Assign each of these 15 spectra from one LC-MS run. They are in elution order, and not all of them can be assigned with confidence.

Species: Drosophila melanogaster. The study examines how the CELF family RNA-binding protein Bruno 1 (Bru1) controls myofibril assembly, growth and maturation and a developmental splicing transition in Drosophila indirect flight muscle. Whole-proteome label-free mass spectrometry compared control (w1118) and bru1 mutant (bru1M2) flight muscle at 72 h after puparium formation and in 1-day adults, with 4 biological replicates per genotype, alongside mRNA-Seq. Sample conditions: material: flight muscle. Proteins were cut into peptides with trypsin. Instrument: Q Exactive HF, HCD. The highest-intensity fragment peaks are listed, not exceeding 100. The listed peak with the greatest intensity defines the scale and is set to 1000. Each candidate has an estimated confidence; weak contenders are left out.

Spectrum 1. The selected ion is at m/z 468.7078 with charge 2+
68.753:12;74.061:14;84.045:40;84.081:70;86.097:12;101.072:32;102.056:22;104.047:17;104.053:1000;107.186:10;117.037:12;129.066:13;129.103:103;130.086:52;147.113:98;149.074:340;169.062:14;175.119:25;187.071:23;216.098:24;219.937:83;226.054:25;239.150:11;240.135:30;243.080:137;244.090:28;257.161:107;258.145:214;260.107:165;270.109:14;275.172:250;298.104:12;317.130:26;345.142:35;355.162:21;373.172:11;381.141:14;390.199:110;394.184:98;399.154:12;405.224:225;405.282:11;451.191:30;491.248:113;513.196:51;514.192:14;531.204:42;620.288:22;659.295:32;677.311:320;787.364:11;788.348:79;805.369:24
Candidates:
* MQGETN[Deamidated]QK (0.99)
Marked peaks:
imm. T 74.06
imm. E-H2O 84.05
imm. K-NH3 84.08
imm. Q 101.07
imm. E 102.06
imm. M 104.05
y1-H2O 129.10
y1-NH3 130.09
y1 147.11
internal-GE-H2O 169.06
internal-GE 187.07
b2-NH3 243.08
y2-H2O 257.16
y2-NH3 258.15
b2 260.11
y2 275.17
b3 317.13
internal-TN[Deamidated]Q 345.14
y3-NH3 373.17
y3 390.20
y7-H2O 2+ 394.18
y4 491.25
y5 620.29
y6-H2O 659.30
y6 677.31
y7-H2O 787.36
y7-NH3 788.35
y7 805.37

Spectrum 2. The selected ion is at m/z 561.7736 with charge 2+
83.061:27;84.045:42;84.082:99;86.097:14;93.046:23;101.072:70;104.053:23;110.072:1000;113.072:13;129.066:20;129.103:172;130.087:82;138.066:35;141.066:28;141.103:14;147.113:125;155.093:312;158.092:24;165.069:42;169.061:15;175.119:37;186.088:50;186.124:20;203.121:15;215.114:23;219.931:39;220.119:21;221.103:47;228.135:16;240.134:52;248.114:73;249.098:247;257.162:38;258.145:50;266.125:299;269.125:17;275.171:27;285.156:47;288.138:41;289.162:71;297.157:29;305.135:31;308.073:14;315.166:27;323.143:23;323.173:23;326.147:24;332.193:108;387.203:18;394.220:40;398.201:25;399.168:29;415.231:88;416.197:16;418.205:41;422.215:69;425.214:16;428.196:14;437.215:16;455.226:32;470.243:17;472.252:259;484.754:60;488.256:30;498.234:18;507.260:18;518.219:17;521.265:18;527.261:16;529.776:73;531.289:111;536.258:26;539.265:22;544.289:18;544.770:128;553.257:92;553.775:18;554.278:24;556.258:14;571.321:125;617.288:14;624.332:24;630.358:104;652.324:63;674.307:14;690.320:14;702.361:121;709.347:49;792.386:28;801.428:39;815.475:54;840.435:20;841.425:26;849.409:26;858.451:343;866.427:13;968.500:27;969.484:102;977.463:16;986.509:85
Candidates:
* M[Oxidation]C[Carbamidomethyl]K[Carbamidomethyl]VLENR (0.40)
Marked peaks:
imm. E-H2O 84.05
imm. L/I 86.10
imm. M 104.05
y1-NH3 158.09
y1 175.12
y2 289.16
b2 308.07
y3 418.21
y7 2+ 488.26
precursor-CH4SO 2+ 529.78
y4 531.29
precursor-NH3 2+ 553.26
y5 630.36
y6 815.48

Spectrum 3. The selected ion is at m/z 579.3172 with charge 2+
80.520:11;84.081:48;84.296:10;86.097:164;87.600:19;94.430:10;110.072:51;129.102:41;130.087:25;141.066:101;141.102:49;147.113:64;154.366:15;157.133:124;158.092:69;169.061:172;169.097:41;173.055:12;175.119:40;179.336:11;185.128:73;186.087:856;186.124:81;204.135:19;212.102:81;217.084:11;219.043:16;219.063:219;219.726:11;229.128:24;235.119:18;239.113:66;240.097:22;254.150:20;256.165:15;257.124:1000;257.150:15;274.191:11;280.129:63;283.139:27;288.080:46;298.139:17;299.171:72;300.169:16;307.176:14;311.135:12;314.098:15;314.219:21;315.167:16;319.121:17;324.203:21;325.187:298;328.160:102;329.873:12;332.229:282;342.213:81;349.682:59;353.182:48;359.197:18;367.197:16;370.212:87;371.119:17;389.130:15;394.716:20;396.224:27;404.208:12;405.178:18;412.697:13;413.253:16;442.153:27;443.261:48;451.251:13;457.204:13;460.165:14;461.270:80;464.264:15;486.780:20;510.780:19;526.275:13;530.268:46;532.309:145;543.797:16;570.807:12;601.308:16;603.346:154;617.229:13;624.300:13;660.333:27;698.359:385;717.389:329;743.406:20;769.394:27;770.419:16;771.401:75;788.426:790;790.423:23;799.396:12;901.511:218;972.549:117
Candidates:
* ANAIANAAEK[Carbamidomethyl]K (0.75)
Marked peaks:
imm. K-NH3 84.08
imm. L/I 86.10
y1-H2O 129.10
y1-NH3 130.09
y1 147.11
internal-AI-CO 157.13
a2 158.09
b2-NH3 169.06
internal-AI 185.13
b2 186.09
a3 229.13
b3-H2O 239.11
b3-NH3 240.10
internal-AIA 256.17
b3 257.12
internal-NAI 299.17
y2-H2O 314.22
internal-EK[Carbamidomethyl] 315.17
internal-ANAA 328.16
y2 332.23
a4 342.21
b4-NH3 353.18
y6 2+ 359.20
b4 370.21
y7 2+ 394.72
y3-H2O 443.26
y3 461.27
y9 2+ 486.78
y4 532.31
y10 2+ 543.80
precursor-NH3 2+ 570.81
y5 603.35
y6 717.39
y7-H2O 770.42
y7-NH3 771.40
y7 788.43
y8 901.51
y9 972.55

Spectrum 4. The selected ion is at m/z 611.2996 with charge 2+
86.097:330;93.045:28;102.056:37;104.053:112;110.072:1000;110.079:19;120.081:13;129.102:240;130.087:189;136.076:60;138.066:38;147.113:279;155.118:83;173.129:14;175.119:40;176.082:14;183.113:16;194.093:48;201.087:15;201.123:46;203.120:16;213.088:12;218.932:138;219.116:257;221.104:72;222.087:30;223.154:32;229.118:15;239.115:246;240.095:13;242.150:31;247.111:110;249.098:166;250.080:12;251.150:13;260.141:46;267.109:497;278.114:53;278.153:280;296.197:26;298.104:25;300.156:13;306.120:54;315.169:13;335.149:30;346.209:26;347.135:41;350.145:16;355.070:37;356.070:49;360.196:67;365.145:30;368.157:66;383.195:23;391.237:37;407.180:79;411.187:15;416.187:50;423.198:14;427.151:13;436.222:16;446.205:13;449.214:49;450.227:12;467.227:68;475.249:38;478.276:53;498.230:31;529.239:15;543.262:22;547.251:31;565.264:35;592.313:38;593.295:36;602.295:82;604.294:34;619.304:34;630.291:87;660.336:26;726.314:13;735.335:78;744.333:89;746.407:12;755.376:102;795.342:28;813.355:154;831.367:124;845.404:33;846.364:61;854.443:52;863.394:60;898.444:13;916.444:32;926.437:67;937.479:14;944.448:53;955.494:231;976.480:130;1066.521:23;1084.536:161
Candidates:
* HETVYNSIMK (0.99)
Marked peaks:
imm. L/I 86.10
imm. E 102.06
imm. M 104.05
imm. H 110.07
y1-H2O 129.10
y1-NH3 130.09
imm. Y 136.08
y1 147.11
internal-TV-CO 173.13
internal-TV-H2O 183.11
internal-TV 201.12
a2 239.12
b2-H2O 249.10
y2-H2O 260.14
b2 267.11
internal-YN 278.11
y2 278.15
internal-NSI 315.17
internal-YNS-H2O 347.14
b3-H2O 350.15
internal-YNS 365.15
b3 368.16
y3 391.24
b7-H2O 2+ 407.18
b7 2+ 416.19
internal-NSIM 446.21
b4-H2O 449.21
b4 467.23
b9-H2O 2+ 529.24
y5 592.31
precursor-H2O 2+ 602.30
b5 630.29
b6-H2O 726.31
b6 744.33
y6 755.38
b7-H2O 813.36
b7 831.37
y7 854.44
b8-H2O 926.44
y8-H2O 937.48
b8 944.45
y8 955.49
y9-H2O 1066.52
y9 1084.54

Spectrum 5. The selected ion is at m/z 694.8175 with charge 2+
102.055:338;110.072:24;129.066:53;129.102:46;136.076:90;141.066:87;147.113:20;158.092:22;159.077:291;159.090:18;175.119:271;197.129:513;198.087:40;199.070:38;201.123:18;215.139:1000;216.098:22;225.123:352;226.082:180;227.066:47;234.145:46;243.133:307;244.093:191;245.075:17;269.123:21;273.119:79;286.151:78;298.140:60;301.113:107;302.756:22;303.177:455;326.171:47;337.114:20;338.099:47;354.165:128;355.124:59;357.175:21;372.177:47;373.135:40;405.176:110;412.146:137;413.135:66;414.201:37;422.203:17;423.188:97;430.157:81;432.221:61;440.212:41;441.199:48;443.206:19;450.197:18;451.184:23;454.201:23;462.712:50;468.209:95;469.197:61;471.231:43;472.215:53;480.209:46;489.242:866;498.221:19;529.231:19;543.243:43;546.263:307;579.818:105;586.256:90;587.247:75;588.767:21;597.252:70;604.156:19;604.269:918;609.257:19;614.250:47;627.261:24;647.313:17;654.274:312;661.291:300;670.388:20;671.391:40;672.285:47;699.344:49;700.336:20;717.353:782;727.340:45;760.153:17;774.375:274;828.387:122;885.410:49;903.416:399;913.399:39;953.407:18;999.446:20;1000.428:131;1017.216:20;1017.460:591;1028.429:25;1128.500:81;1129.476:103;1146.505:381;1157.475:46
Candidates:
* ELENE[Carbamidomethyl]LDGEQR (0.75)
Marked peaks:
a1 102.06
y1-NH3 158.09
y1 175.12
a2 215.14
internal-EN-CO 216.10
b2-H2O 225.12
internal-EN-H2O 226.08
b2 243.13
internal-EN 244.09
internal-NE[Carbamidomethyl]-CO 273.12
y2-NH3 286.15
internal-NE[Carbamidomethyl] 301.11
y2 303.18
b3-H2O 354.17
internal-LEN 357.18
b3 372.18
internal-ENE[Carbamidomethyl]-H2O 412.15
internal-NE[Carbamidomethyl]L 414.20
internal-ENE[Carbamidomethyl] 430.16
y3 432.22
y7-H2O 2+ 443.21
b4-H2O 468.21
b4-NH3 469.20
y4-H2O 471.23
y4-NH3 472.22
y4 489.24
internal-LENE[Carbamidomethyl] 543.24
y5-H2O 586.26
y5-NH3 587.25
y5 604.27
b5-H2O 654.27
b5 672.29
y6-H2O 699.34
y6 717.35
y7-H2O 885.41
y7 903.42
y8-H2O 999.45
y8-NH3 1000.43
y8 1017.46
y9-H2O 1128.50
y9-NH3 1129.48
y9 1146.51

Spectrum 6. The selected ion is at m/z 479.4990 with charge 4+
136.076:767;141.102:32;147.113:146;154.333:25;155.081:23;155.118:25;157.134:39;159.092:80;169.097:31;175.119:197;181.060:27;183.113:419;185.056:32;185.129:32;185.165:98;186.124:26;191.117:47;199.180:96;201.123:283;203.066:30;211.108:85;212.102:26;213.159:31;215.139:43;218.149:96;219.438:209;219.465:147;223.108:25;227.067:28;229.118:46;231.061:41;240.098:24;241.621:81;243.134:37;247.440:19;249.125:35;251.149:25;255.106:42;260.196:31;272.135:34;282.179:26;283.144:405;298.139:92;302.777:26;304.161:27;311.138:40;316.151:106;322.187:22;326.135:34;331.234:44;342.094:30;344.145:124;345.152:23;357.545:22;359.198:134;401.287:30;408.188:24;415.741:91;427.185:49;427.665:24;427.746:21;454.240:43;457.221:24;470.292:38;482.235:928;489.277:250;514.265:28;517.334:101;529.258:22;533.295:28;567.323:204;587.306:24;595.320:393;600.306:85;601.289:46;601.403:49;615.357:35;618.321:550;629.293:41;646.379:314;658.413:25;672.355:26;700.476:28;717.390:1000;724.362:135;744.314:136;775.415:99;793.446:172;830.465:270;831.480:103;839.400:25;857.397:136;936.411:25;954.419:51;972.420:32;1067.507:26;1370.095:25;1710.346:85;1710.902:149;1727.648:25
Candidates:
* EVDRLEDDLIVEK[Carbamidomethyl]ER (0.75)
Marked peaks:
y1 175.12
internal-IV-CO 185.17
a2 201.12
internal-DD-CO 203.07
b2-H2O 211.11
internal-IV 213.16
internal-LE-CO 215.14
b2 229.12
internal-DD 231.06
b4-H2O 2+ 241.62
internal-LE 243.13
internal-DR 272.14
y2 304.16
a3 316.15
b3-H2O 326.14
b3 344.15
y5 2+ 359.20
y6 2+ 415.74
b4-H2O 482.24
y3 489.28
internal-DRLE 514.27
y9 2+ 587.31
b5-H2O 595.32
y4-H2O 600.31
y4-NH3 601.29
y4 618.32
y5 717.39
b6-H2O 724.36
y6 830.47
b7 857.40
b8-H2O 954.42
b8 972.42
b9-H2O 1067.51

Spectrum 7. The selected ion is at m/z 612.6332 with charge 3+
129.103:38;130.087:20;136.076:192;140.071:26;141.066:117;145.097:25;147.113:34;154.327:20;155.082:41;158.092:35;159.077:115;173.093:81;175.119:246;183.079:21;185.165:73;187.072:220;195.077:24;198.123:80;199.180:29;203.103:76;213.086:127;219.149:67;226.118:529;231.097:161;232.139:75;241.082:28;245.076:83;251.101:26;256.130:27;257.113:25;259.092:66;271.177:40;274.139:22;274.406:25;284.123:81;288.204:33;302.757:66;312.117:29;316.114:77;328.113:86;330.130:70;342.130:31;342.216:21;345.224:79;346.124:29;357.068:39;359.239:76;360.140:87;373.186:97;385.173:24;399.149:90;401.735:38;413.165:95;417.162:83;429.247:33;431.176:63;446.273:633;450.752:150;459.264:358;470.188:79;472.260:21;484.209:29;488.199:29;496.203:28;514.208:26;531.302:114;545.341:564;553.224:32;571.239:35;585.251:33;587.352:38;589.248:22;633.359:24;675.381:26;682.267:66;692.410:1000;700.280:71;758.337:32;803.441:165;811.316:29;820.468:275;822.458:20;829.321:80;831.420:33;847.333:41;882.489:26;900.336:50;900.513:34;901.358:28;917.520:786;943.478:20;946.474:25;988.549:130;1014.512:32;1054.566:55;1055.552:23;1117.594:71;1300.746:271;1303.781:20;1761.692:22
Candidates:
* ADETATEEAPQFVSALR with an M+1 precursor (0.99)
Marked peaks:
internal-TA-CO 145.10
internal-TA-H2O 155.08
y1-NH3 158.09
a2 159.08
internal-TA 173.09
y1 175.12
b2 187.07
internal-PQ-CO 198.12
internal-ET-CO 203.10
internal-ET-H2O 213.09
internal-PQ 226.12
internal-ET 231.10
internal-EE-H2O 241.08
internal-DE 245.08
internal-TAT-H2O 256.13
internal-EE 259.09
y2-NH3 271.18
internal-TAT 274.14
y2 288.20
internal-EEA-H2O 312.12
b3 316.11
internal-DET-H2O 328.11
internal-EEA 330.13
internal-TEE-H2O 342.13
y3-NH3 342.22
internal-DET 346.12
y3 359.24
internal-TEE 360.14
internal-PQF 373.19
b4-H2O 399.15
y7-H2O 2+ 401.74
b4 417.16
y4-NH3 429.25
internal-ATEE 431.18
y4 446.27
y8-NH3 2+ 450.75
y8 2+ 459.26
b5-H2O 470.19
b5 488.20
y5 545.34
b6-H2O 571.24
b6 589.25
y6-NH3 675.38
y6 692.41
b7-H2O 700.28
y7-NH3 803.44
y7 820.47
b8-H2O 829.32
b8 847.33
y8 917.52
y9 988.55
y10 1117.59

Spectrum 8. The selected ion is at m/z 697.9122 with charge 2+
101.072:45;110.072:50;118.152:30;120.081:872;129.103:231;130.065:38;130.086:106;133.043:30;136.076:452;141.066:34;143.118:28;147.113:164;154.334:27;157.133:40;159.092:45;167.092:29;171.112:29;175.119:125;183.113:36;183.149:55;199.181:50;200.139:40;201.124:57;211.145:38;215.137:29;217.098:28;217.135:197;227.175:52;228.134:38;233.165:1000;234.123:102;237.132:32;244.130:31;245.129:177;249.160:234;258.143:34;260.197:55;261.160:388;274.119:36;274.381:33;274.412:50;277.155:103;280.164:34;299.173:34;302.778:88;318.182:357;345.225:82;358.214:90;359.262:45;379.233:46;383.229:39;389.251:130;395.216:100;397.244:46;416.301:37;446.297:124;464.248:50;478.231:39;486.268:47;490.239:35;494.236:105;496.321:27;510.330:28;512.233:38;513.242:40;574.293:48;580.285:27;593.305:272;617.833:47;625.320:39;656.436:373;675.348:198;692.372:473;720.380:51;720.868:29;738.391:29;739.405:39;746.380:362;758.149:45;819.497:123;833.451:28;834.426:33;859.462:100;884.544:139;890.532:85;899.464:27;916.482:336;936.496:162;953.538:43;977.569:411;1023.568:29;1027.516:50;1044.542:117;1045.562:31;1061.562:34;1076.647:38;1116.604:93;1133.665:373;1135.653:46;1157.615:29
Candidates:
* FIGVSAYPISVLK with an M+1 precursor (0.99)
Marked peaks:
imm. F 120.08
y1-H2O 129.10
y1-NH3 130.09
imm. Y 136.08
internal-IG-CO 143.12
y1 147.11
internal-IG 171.11
internal-IS-H2O 183.11
internal-PI-CO 183.15
internal-IS 201.12
internal-PI 211.15
a2 233.17
internal-GVS 244.13
internal-VSA 258.14
y2 260.20
b2 261.16
b3 318.18
y3 359.26
internal-PISV 397.24
y4 446.30
b5-H2O 486.27
internal-PISVL 510.33
y6 656.44
b7-H2O 720.38
b7 738.39
y7 819.50
y8 890.53
y9 977.57
y10 1076.65
b11-H2O 1116.60
y11 1133.67

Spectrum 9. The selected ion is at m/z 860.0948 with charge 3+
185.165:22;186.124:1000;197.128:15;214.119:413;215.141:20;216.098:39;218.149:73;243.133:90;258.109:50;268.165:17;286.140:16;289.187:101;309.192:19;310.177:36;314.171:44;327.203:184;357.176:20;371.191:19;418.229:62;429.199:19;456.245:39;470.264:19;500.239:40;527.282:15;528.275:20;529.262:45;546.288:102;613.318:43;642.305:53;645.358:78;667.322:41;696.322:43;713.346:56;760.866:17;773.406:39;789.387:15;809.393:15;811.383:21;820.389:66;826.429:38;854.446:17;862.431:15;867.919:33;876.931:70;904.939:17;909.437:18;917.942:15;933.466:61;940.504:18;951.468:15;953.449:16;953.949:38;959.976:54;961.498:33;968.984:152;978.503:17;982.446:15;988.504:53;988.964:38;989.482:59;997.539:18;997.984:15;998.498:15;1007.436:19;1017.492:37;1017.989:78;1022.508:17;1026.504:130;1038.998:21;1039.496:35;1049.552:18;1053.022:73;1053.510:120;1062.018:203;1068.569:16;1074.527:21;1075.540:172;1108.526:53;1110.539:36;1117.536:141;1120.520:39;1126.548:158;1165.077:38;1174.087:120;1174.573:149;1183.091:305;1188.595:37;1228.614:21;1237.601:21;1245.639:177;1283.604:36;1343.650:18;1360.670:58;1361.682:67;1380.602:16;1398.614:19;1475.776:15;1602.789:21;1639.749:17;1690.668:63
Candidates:
* NVLEADALLGAIDGISQSQVQEAAK with a calcium ion in place of two protons (+37.947 Da) (unlocalised) (0.90)
Marked peaks:
a2 186.12
b2 214.12
internal-LE-CO 215.14
internal-SQ 216.10
y2 218.15
internal-LE 243.13
internal-QE 258.11
y3 289.19
b3-H2O 309.19
b3-NH3 310.18
internal-LEA 314.17
b3 327.20
internal-VQE 357.18
internal-ADAL 371.19
y4 418.23
internal-LEAD 429.20
b4 456.25
b5 527.28
y5-H2O 528.28
y5-NH3 529.26
y5 546.29
b6 642.31
y6 645.36
b7-NH3 696.32
b7 713.35
y7 773.41
b8-NH3 809.39
y16-H2O 2+ 811.38
y16 2+ 820.39
b8 826.43
y17-H2O 2+ 867.92
y17 2+ 876.93
y18 2+ 933.47
y19-H2O 2+ 959.98
y19 2+ 968.98
y9 988.50
y20-H2O 2+ 1017.49
y20-NH3 2+ 1017.99
y20 2+ 1026.50
b11-H2O 1049.55
y21-H2O 2+ 1053.02
y21-NH3 2+ 1053.51
y21 2+ 1062.02
y10 1075.54
y22-H2O 2+ 1117.54
y22 2+ 1126.55
y23-H2O 2+ 1174.09
y23-NH3 2+ 1174.57
y23 2+ 1183.09
y12-NH3 1228.61
y12 1245.64
y13-H2O 1380.60
y13 1398.61
y16 1639.75

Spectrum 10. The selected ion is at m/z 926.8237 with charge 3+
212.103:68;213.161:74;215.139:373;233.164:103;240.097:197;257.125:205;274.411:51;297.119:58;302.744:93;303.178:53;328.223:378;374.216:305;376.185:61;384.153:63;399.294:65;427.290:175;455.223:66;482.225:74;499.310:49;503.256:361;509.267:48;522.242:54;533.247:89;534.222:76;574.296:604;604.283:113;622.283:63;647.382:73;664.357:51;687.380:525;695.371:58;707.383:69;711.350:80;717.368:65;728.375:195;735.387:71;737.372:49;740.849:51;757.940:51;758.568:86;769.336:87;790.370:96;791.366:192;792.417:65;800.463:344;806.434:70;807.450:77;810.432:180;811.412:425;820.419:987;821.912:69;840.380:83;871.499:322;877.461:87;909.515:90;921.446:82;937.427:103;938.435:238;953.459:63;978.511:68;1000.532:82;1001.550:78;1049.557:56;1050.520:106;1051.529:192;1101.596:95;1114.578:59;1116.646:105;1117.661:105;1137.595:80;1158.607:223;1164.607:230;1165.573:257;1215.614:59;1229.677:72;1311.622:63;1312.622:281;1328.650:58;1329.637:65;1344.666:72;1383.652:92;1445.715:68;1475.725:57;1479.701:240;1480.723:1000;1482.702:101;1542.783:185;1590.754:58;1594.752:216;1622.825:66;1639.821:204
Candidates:
* TLLVYGYVLDPPTGEGTEALLAEAQR with an M+2 precursor (0.99)
Marked peaks:
internal-LV 213.16
b2 215.14
y2 303.18
b3 328.22
y3 374.22
internal-YGY 384.15
a4 399.29
b4 427.29
internal-PPTGE 482.23
y4 503.26
y5 574.30
b6 647.38
y6 687.38
b7-H2O 792.42
y7 800.46
b7 810.43
y16-H2O 2+ 811.41
y16 2+ 820.42
y8 871.50
b8 909.52
y9 1000.53
y10 1101.60
y11 1158.61
y13 1344.67
y14 1445.72
y15 1542.78
y16-NH3 1622.83
y16 1639.82

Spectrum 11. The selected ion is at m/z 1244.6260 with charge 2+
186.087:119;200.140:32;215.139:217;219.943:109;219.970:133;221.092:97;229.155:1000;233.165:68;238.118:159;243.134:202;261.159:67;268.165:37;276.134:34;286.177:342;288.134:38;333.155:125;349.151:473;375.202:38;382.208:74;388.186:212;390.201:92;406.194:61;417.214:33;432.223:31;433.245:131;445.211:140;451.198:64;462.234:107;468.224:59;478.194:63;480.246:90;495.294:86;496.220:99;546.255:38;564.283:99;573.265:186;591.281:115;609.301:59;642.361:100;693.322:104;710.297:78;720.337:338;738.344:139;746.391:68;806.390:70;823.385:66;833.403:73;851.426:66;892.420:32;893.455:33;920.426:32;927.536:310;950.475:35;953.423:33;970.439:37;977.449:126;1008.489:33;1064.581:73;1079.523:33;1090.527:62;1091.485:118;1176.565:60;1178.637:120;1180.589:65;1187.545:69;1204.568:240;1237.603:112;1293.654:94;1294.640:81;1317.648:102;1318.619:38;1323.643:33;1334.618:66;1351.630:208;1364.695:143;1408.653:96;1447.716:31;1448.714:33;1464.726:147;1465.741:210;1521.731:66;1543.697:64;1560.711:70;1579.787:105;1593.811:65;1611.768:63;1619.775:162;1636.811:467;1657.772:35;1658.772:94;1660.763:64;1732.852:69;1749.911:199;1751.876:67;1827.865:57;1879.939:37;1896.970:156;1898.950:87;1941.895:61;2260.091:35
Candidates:
* ELYGQFLGNTADNHPAVNLFGPL with an M+1 precursor (0.99)
Marked peaks:
internal-GQ 186.09
a2 215.14
internal-YG 221.09
y2 229.16
internal-FL-CO 233.17
b2 243.13
internal-FL 261.16
y3-H2O 268.17
internal-QF 276.13
y3 286.18
internal-GQF 333.16
internal-YGQ 349.15
internal-NLF 375.20
internal-PAVN 382.21
b3-H2O 388.19
b3 406.19
internal-FLGN 432.22
y4 433.25
b4-H2O 445.21
internal-LYGQ 462.23
internal-PAVNL 495.29
internal-YGQF 496.22
b5-H2O 573.27
b5 591.28
internal-PAVNLF 642.36
b6-H2O 720.34
b6 738.34
b7-H2O 833.40
b7 851.43
y9 927.54
y10 1064.58
b11-H2O 1176.57
y11 1178.64
y12 1293.65
y13 1364.70
y14-H2O 1447.72
y14-NH3 1448.71
y14 1465.74
b14-NH3 1543.70
b14 1560.71
y15 1579.79
y16-NH3 1619.78
y16 1636.81
b15 1657.77
b15 13C 1658.77
y17-NH3 1732.85
y17 1749.91
b17 1827.87
y18-NH3 1879.94
y18 1896.97
b18 1941.90

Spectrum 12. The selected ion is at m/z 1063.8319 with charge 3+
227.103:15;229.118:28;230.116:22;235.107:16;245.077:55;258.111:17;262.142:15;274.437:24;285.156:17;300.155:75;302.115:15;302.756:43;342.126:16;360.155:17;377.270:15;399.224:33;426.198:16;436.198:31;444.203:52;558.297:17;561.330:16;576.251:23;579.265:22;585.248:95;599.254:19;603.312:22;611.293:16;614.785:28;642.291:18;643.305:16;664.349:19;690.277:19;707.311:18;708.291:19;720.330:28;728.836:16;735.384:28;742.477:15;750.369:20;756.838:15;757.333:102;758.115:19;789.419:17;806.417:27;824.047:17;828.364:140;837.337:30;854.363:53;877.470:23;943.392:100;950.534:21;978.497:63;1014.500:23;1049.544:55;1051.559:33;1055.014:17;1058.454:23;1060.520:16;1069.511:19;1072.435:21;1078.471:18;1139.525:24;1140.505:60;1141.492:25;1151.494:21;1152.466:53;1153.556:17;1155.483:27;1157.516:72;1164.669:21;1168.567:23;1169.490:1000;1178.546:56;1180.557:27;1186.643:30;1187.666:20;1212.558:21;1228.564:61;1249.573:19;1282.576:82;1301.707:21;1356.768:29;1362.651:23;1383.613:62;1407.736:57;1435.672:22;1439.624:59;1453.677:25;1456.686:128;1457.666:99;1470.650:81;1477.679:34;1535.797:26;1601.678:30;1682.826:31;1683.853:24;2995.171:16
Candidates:
* FTETNNFGFVALDIM[Oxidation]STLPEDAGTYTC[Carbamidomethyl]R with an M+3 precursor (0.90)
Marked peaks:
internal-PE 227.10
internal-LD 229.12
internal-ED 245.08
internal-ALD 300.16
b3-H2O 360.16
internal-VALD 399.22
y3 436.20
y10-H2O 2+ 576.25
y10 2+ 585.25
y4 599.25
b6-NH3 690.28
b6 707.31
y6 757.33
y7 828.36
b7-NH3 837.34
b7 854.36
y8 943.39
b9 1058.45
y9 1072.44
b10-H2O 1139.53
b10-NH3 1140.51
y10-H2O 1151.49
y10-NH3 1152.47
b10 1157.52
y10 1169.49
b11 1228.56
y11 1282.58
y12 1383.61
b13-NH3 1439.62
b13 1456.69
y13 1470.65

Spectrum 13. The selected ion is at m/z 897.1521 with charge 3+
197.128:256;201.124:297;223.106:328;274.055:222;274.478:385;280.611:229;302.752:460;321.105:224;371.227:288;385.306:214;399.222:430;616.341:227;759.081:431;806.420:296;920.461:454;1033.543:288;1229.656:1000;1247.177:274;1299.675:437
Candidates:
* VEGLIPFLNEVTFPVLAC[Carbamidomethyl]NLDLSK with an M+1 precursor (0.60)
Marked peaks:
a2 201.12
a4 371.23
b4 399.22
y8 920.46
y9 1033.54
y11 1229.66

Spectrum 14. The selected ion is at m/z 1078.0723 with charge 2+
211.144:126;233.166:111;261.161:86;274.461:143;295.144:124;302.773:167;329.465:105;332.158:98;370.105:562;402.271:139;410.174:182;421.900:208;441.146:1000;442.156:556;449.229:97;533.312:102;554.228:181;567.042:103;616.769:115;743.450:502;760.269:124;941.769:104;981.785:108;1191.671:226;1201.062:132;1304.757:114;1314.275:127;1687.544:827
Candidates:
* YYDFFLISTFLPIMVGVK with an M+2 precursor (0.90)
Marked peaks:
y4 402.27
b3 442.16
y5 533.31
y7 743.45
y11 1191.67
y12 1304.76

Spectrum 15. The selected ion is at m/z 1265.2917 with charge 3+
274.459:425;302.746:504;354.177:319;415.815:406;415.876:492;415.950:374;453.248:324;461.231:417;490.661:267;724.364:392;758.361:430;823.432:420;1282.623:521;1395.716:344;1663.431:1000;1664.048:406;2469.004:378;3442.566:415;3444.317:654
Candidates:
* ELQPQQVPSEVDNLLSETENFISSTTANFIANEK with an M+1 precursor (0.55)
Marked peaks:
internal-QPQ 354.18
internal-PQQV 453.25
y4 461.23
b6 724.36
b7 823.43
y12 1282.62
y13 1395.72